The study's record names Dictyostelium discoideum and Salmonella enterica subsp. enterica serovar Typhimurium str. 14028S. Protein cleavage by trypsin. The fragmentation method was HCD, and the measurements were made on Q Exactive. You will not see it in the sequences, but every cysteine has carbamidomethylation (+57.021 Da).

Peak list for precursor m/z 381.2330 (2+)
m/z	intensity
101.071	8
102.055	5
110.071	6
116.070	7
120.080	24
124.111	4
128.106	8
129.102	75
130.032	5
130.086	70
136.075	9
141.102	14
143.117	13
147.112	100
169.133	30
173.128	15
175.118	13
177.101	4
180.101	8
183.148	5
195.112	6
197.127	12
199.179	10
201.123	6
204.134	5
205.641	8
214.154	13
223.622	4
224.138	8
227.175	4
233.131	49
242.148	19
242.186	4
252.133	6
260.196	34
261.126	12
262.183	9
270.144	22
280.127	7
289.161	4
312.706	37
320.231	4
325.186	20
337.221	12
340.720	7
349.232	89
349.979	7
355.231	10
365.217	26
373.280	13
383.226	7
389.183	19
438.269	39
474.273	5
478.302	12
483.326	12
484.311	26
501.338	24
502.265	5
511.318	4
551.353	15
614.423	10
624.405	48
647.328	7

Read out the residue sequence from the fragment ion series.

Converting the precursor at m/z 381.2330 (2+) to neutral mass gives 760.451 Da.

y series (read from the C-terminus; start 19.018, water plus a proton):
y1 147.112: +128.094 = K
y2 260.196: +113.084 = L/I
y3 373.280: +113.084 = L/I
y? 501.338: +128.058 = a gap (could be Q, or A + G, in either order)
y? 614.423: +113.085 = L/I
Interval from the last y ion to the full peptide (MH+): 147.04 = M(+15.99)

b fragments, read from the N-terminus, starting with one proton (1.007):
b2 261.126: +260.119 = a gap (could be L/I + M(+15.99), or P + Y, in either order)
b? 389.183: +128.057 = a gap (could be Q, or A + G, in either order)
b? 502.265: +113.082 = L/I
From the last b ion to the whole peptide (MH+, less water): 241.18 = a gap (could be K + L/I, in either order)

That gives M(+15.99)L<gap 128.057>LLK; these steps do not settle the rest. Read L as L or I.

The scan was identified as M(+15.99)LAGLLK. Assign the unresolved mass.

AG accounts for the 128.057 gap (calc. 128.059).
Its calculated mass is 760.452 Da, and the precursor gives 760.451.

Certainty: firm
Labelled peaks:
| m/z | ion |
|---|---|
| 147.11 | y1 |
| 260.20 | y2 |
| 373.28 | y3 |
| 501.34 | y5 |
| 614.42 | y6 |
| 261.13 | b2 |
| 389.18 | b4 |
| 502.27 | b5 |
| 129.10 | y1-H2O |
| 130.09 | y1-NH3 |
| 242.19 | y2-H2O |
| 484.31 | y5-NH3 |
| 197.13 | b2-CH4SO |
| 325.19 | b4-CH4SO |
| 438.27 | b5-CH4SO |
| 551.35 | b6-CH4SO |
| 233.13 | a2 |
| 474.27 | a5 |
| 349.23 | parent-CH4SO++ |
| 242.15 | internal LAG |
| 355.23 | internal LAGL |